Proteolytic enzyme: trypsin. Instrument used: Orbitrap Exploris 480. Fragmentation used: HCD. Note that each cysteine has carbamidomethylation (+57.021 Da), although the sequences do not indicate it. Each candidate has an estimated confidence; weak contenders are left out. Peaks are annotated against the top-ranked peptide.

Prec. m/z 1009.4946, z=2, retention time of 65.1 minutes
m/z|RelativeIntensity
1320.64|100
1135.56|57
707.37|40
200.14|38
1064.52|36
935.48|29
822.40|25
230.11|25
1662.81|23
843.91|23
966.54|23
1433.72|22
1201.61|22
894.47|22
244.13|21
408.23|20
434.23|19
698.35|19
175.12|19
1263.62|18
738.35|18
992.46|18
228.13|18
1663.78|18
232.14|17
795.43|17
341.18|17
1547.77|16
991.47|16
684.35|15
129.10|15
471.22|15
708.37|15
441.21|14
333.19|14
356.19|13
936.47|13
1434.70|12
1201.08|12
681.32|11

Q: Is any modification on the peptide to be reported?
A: No modifications to list.

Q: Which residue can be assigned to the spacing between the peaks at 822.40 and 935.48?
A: The difference is 113.08, which corresponds to leucine or isoleucine (L/I), residue mass 113.08.

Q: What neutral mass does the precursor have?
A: It comes to 2016.975 Da, via (m/z − 1.00728) × 2.

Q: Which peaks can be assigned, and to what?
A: y(1) +R (175.12); y(2) +G (232.14); y(3) +T (333.19); y(7) (707.37); y(8) +D (822.40); y(9) +L (935.48); y(10) +E (1064.52); y(11) +A (1135.56); y(12) +Q (1263.62); y(13) +G (1320.64); y(14) +L (1433.72); y(15) +N (1547.77); y(16) +D (1662.81); b(2) +NL (228.13); b(3) +Q (356.19); b(4) +D (471.22); b(6) +NL (698.35); y(14)-H2O++ (708.37); b(6)-NH3 (681.32); b(7)-NH3 (738.35); a(2) (200.14)

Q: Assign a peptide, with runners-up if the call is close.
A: NLQDNLGQAELDSSLSTGR 0.99

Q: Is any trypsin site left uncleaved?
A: There are none.

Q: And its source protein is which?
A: Phosphatidylinositol 4,5-bisphosphate-binding protein (SLM2, A0ABP0B418, Sporothrix eucalyptigena), residues 392 to 410.

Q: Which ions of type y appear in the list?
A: y1, y2, y3, y7, y8, y9, y10, y11, y12, y13, y14, y15 and y16.

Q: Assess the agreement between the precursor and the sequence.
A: The deviation from the calculated m/z of 1009.4929 is +1.7 ppm.